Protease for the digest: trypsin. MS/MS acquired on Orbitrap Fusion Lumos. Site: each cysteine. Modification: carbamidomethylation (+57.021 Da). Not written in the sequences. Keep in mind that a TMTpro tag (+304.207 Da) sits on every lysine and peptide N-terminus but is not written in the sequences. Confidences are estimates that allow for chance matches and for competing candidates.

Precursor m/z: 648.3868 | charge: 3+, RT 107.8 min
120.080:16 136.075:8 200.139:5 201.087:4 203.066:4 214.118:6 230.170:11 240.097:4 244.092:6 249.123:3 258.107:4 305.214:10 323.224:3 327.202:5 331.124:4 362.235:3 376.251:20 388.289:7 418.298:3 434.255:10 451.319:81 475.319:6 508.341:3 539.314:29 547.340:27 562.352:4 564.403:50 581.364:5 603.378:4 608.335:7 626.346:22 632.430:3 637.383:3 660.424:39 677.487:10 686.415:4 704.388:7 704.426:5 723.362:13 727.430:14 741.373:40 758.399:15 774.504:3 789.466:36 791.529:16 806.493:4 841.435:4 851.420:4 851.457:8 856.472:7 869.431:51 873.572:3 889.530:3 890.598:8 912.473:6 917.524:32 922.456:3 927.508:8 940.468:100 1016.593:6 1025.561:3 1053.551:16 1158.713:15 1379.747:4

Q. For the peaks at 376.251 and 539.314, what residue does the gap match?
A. The spacing of 163.063 matches tyrosine (Y), whose residue mass is 163.063.

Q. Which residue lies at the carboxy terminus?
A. Residue: lysine (K).

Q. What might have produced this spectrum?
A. AYSDQAIVNLLK - 0.99

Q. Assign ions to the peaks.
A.
- 940.47: b6
- 451.32: y1
- 869.43: b5
- 564.40: y2
- 741.37: b4
- 539.31: b2
- 626.35: b3
- 376.25: b1
- 791.53: y4
- 1053.55: b7
- 723.36: b4-H2O
- 677.49: y3
- 305.21: intact tag
- 890.60: y5
- 136.08: imm. Y
- 608.34: b3-H2O
- 244.09: DQ internal
- 214.12: VN internal
- 912.47: a6
- 327.20: IVN internal
- 851.42: b5-H2O
- 331.12: SDQ internal
- 203.07: SD internal
- 841.44: a5
- 1379.75: b10
- 922.46: b6-H2O
- 873.57: y5-NH3
- 774.50: y4-NH3
- 1025.56: a7
Probably co-isolated: ELLEQVAEFEK/3 at m/z 648.37, with b2 547.34, b3 660.42, y3 727.43, b4 789.47, y4 856.47, b5 917.52, y5 927.51, b6 1016.59